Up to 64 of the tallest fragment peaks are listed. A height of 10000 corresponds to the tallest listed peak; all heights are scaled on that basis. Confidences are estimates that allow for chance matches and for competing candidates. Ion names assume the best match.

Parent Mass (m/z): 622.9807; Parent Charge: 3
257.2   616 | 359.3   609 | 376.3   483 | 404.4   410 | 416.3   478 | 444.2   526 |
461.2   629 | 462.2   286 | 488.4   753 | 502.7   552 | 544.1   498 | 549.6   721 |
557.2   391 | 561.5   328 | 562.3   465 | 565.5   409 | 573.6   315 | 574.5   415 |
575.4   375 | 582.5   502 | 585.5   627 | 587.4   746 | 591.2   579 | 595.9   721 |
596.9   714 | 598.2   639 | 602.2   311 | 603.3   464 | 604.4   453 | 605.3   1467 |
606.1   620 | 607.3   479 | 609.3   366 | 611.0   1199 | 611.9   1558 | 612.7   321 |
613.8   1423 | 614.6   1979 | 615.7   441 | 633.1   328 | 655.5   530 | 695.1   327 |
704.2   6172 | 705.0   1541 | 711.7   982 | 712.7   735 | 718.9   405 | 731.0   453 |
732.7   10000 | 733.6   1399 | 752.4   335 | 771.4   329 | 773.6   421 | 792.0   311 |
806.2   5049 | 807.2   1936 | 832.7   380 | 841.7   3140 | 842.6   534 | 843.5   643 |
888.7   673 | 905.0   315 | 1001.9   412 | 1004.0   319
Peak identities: 257.2 b3 | 461.2 b5 | 605.3 y4 | 606.1 y4 13C | 704.2 y12²⁺ or y5 | 732.7 y13²⁺ | 806.2 y14²⁺ | 841.7 y15²⁺
Peptide: ANAFGPPRPPASVWEDR - highly likely
Theoretical neutral mass: 1865.9173 Da
Precursor error: +1.6 ppm
Share of listed intensity explained: 44%
Bond coverage: 5 of 16
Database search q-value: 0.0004
Neutral mass: 1865.920 Da
Residues the ladder does not order: A1-N2, P6-V13, W14-R17

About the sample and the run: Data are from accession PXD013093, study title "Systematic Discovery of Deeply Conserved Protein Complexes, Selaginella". The sample was obtained from Selaginella moellendorffii. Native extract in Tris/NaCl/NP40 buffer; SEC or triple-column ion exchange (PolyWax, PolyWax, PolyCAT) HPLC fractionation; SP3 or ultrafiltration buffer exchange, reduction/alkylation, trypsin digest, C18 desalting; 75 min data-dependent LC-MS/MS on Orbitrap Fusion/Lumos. Sample conditions: run type: fraction series; material: green tissue; extract: native protein extract, size exclusion chromatography; fraction: SEC fraction 03. The peptides result from digestion with trypsin. Acquisition instrument: Orbitrap Fusion Lumos. Fragment m/z values are accurate only to about 0.5.